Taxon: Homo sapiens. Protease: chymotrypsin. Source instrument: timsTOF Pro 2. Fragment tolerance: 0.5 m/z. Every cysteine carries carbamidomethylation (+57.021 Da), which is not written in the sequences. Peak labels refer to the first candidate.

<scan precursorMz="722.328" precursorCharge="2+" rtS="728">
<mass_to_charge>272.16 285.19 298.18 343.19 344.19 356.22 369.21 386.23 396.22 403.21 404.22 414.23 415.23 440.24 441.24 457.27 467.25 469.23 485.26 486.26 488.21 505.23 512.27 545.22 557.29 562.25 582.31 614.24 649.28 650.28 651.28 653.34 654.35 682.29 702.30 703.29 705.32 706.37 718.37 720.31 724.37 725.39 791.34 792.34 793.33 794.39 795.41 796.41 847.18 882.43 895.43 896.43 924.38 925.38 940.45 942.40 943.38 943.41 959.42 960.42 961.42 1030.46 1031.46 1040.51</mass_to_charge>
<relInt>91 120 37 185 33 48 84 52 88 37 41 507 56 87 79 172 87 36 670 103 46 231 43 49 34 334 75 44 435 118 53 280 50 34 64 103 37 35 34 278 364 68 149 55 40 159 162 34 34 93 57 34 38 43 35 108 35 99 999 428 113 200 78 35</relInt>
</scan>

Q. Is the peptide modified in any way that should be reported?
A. The answer is yes: oxidation on M16.

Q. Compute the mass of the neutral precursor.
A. Taking the proton mass 1.00728 off the m/z and then multiplying by 2 gives 1442.641 Da.

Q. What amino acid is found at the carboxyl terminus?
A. M = methionine.

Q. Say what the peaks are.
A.
| m/z | ion |
|---|---|
| 505.23 | y4+ |
| 562.25 | y5+ |
| 649.28 | y6+ |
| 720.31 | y7+ |
| 791.34 | y8+ |
| 959.42 | y10+ |
| 1030.46 | y11+ |
| 272.16 | b3+ |
| 343.19 | b4+ |
| 414.23 | b5+ |
| 485.26 | b6+ |
| 582.31 | b7+ |
| 653.34 | b8+ |
| 724.37 | b9+ |
| 795.41 | b10+ |
| 882.43 | b11+ |
| 488.21 | y4-NH3+ |
| 545.22 | y5-NH3+ |
| 702.30 | y7-H2O+ |
| 703.29 | y7-NH3+ |
| 942.40 | y10-NH3+ |
| 396.22 | b5-H2O+ |
| 467.25 | b6-H2O+ |
| 386.23 | a5+ |
| 457.27 | a6+ |
| 415.23 | b5+ isotope |
| 486.26 | b6+ isotope |
| 650.28 | y6+ isotope |
| 654.35 | b8+ isotope |
| 725.39 | b9+ isotope |
| 792.34 | y8+ isotope |
| 796.41 | b10+ isotope |
| 943.38 | y10-NH3+ isotope |
| 960.42 | y10+ isotope |
| 1031.46 | y11+ isotope |

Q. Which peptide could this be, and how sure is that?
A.
* AEAAAAPAAASGPNQM[Oxidation] (0.99)

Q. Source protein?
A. ATP synthase F(1) complex subunit delta, mitochondrial (ATP5F1D, P30049), residues 23 to 38.

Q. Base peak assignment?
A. Identity of m/z 959.42: y10+ - the last 10 residues (PAAASGPNQM), charge 1+.